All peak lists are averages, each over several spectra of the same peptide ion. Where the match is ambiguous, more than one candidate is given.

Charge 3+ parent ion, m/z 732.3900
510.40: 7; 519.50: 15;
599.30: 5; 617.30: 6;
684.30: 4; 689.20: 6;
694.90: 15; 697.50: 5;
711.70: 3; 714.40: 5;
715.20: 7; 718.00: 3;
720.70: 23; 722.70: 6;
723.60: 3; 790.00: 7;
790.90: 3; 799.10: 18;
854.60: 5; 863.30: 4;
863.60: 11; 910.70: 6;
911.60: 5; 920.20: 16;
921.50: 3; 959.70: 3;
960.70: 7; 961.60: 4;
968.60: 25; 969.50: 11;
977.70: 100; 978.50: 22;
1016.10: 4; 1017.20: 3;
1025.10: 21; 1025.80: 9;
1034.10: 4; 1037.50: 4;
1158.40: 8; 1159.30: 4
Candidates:
* LKDLETQSQDGTFDKLTKK (prob. 99%)
PTMs: none | Molecular formula: C95H159N25O34 | Theoretical neutral mass: 2194.1481 Da | Explained intensity: 58% | Backbone bonds with an ion: 9 of 18 | Protein: Small ribosomal subunit protein uS2 (rpsB, P0A7V0) | Position in protein: 114-132 | Order not fixed by the main ion series: T6-D10, G11-D14, K15-L16, T17-K18
Peak annotations: y9²⁺ (519.50); y5 (617.30); y18³⁺ (694.90); y6-H2O (714.40); y14²⁺ (799.10); y15²⁺ (863.60); b16²⁺ (910.70); y16²⁺ (920.20); y17-H2O²⁺ (968.60); y17²⁺ (977.70); b18²⁺ (1025.10); y9 (1037.50)

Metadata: The sample analysed here came from Escherichia coli. Ion dissociation was performed by CID. Fragments were measured at unit resolution, so match them within 0.5 m/z.